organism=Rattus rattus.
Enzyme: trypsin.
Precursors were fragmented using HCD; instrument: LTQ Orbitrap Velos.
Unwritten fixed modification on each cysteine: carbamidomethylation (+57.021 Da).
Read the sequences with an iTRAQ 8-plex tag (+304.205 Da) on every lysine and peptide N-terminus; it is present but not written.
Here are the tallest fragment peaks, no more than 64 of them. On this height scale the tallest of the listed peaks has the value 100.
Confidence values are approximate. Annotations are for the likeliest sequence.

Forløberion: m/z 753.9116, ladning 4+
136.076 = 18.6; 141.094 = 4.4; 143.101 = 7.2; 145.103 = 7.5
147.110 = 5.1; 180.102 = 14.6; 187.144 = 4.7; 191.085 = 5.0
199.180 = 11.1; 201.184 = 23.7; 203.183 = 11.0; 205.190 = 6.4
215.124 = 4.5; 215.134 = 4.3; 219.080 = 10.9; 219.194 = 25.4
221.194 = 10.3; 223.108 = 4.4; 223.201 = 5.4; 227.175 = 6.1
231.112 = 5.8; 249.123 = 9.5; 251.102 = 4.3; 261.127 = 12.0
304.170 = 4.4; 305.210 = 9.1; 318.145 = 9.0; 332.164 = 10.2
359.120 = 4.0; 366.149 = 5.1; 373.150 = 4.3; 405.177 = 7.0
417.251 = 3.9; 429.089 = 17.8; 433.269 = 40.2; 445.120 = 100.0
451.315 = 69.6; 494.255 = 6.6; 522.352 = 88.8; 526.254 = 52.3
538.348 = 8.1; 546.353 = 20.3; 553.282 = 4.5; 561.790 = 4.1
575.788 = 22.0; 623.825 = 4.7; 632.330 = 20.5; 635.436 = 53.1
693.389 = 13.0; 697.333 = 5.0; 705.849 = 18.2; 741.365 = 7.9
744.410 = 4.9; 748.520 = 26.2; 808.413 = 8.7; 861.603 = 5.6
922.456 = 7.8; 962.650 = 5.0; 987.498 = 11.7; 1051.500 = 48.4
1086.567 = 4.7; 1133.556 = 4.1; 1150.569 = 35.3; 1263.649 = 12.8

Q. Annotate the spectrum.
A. imm Y = 136.076; int(TI-CO) = 187.144; int(M[Oxidation]A-CO) = 191.085; int(II-CO) = 199.180; int(TI) = 215.134; int(M[Oxidation]A) = 219.080; int(SY-CO) = 223.108; int(II) = 227.175; int(FT-H2O) = 231.112; int(FT) = 249.123; int(SY) = 251.102; int(LM[Oxidation]) = 261.127; intact tag = 305.210; int(LM[Oxidation]A) = 332.164; int(DNE) = 359.120; int(M[Oxidation]AF) = 366.149; b1 = 433.269; y1 = 451.315; y2 = 522.352; b2 = 546.353; y3 = 635.436; b3 = 693.389; b4-CH4SO = 744.410; y4 = 748.520; b4 = 808.413; y5 = 861.603; b5 = 922.456; y6 = 962.650; b6-CH4SO = 987.498; b6 = 1051.500; b7-CH4SO = 1086.567; b7 = 1150.569; b8 = 1263.649

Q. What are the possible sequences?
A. QLM[Oxidation]DNEVLM[Oxidation]AFTSYATIILAK (prob. 99%)

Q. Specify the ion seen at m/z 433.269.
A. The annotation at m/z 433.269 is b1, which stands for the first residue (Q), charge 1+.

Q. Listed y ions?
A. y1, y2, y3, y4, y5 and y6.

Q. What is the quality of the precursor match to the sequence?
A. Against the calculated m/z of 753.9116, the error is 0.0 ppm.